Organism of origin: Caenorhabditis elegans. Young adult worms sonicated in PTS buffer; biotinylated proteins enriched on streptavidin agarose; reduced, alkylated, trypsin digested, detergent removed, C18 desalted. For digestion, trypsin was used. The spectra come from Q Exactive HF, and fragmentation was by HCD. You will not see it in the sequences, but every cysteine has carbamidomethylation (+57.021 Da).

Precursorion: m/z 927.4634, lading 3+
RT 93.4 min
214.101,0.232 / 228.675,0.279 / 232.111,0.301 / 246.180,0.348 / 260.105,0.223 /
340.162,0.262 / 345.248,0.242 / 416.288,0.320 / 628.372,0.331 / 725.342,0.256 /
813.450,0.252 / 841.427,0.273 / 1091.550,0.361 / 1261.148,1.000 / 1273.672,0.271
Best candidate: QMPGGGAPSRPTGGQQAELFGQPDAVVK
Reliability: 0.90
Mods: none | Monoisotopic mass: 2779.3712 Da | Mass error: -1.0 ppm | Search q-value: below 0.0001 | Protein match: Coatomer subunit alpha (copa-1, Q9N4H7) | Location: 173-200 | Measured neutral mass: 2779.368 Da | Stretches of unproven order: Q1-M2, P3-A7, P8-Q16, A17-F20, G21-Q22, P23-D24, V27-K28
What each peak is:
214.101,0.232 (n/a) / 228.675,0.279 (n/a) / 232.111,0.301 (a2) / 246.180,0.348 (y2) / 260.105,0.223 (b2) /
340.162,0.262 (internal PGGGA) / 345.248,0.242 (y3) / 416.288,0.320 (y4) / 628.372,0.331 (y6) / 725.342,0.256 (n/a) /
813.450,0.252 (y8) / 841.427,0.273 (n/a) / 1091.550,0.361 (y21++) / 1261.148,1.000 (y26++) / 1273.672,0.271 (y12)